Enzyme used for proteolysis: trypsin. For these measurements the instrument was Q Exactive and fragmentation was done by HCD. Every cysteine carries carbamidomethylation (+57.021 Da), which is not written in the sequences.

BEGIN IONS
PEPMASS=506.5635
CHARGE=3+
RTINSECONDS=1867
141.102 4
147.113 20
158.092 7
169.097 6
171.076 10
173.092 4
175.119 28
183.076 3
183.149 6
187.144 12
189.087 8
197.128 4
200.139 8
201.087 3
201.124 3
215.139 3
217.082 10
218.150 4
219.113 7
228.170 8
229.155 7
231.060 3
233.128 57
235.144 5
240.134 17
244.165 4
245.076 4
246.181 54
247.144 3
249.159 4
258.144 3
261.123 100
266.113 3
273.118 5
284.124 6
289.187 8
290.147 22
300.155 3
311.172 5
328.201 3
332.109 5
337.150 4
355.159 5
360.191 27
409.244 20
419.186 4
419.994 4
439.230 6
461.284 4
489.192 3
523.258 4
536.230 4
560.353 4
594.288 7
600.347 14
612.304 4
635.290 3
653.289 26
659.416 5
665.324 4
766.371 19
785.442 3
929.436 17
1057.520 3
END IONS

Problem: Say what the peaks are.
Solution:
y1 +R 175.119
y2 +D 290.147
y3 +E 419.186
y5 +FS 653.289
y6 +L 766.371
y7 +Y 929.436
b2 +TD 217.082
b3 +D 332.109
y1-NH3 158.092
y2-NH3 273.118
y4-NH3 489.192
a2 189.087

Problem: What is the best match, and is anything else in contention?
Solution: TDDEKYLFSEDR 99%

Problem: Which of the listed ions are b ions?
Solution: b2 and b3.